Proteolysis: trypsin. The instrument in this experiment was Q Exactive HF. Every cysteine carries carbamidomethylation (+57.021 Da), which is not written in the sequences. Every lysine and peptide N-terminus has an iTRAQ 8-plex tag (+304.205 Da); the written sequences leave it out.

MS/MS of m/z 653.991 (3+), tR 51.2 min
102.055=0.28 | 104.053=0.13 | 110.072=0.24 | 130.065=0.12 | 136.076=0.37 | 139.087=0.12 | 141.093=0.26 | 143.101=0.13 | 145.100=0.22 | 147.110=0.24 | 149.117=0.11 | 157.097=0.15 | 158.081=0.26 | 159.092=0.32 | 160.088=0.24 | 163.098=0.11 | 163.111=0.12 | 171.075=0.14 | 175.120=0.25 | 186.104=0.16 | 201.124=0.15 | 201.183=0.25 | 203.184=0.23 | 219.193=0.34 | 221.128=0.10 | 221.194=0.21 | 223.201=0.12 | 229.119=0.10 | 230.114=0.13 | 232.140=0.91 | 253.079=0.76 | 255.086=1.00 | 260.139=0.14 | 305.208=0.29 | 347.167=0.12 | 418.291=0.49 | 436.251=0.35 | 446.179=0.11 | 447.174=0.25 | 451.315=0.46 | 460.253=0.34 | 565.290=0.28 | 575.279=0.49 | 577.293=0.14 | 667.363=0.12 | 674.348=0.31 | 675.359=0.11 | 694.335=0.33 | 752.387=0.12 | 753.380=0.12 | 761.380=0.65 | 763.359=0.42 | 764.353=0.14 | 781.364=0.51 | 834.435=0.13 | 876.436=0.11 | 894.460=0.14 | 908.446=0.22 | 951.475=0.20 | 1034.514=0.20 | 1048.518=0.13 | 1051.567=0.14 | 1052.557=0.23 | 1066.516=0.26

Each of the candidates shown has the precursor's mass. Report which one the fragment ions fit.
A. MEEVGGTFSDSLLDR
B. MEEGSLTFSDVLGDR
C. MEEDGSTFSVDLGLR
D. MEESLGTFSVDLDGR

MEESLGTFSVDLDGR (D).

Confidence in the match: 0.99
Fragment matches:
imm(E): 102.055
imm(M): 104.053
y1: 175.120
y2: 232.140
y3: 347.167
b1: 436.251
y4: 460.253
b2: 565.290
y5: 575.279
y6: 674.348
b3: 694.335
a4: 753.380
y7: 761.380
b4-18: 763.359
b4: 781.364
b5-18: 876.436
b5: 894.460
y8: 908.446
b6: 951.475
b7-18: 1034.514
y10-18: 1048.518
y10: 1066.516